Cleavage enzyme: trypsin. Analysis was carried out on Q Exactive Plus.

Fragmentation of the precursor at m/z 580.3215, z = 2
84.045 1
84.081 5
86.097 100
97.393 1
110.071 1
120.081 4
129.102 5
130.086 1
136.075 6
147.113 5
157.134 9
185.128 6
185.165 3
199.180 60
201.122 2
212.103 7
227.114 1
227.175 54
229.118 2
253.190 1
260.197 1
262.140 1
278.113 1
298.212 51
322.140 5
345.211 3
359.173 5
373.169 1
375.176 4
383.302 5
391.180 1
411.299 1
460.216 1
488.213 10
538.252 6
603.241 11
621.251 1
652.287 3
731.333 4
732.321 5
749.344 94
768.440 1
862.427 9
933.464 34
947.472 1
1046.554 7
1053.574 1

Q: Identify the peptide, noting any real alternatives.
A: ILAIPNFEDK (99%)

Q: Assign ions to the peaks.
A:
ion	m/z
y1+	147.113
y2+	262.140
y3+	391.180
y4+	538.252
y5+	652.287
y6+	749.344
y6++	375.176
y7+	862.427
y8+	933.464
y9+	1046.554
b2+	227.175
b3+	298.212
b4+	411.299
y1-H2O+	129.102
y1-NH3+	130.086
y3-H2O+	373.169
y6-H2O+	731.333
y6-NH3+	732.321
a2+	199.180
a4+	383.302
internal LA-CO	157.134
internal LA	185.128
internal PN	212.103
internal PNF	359.173
internal PNFE	488.213
internal PNFED	603.241
immonium E-H2O	84.045
immonium K-NH3	84.081
immonium L/I	86.097
immonium F	120.081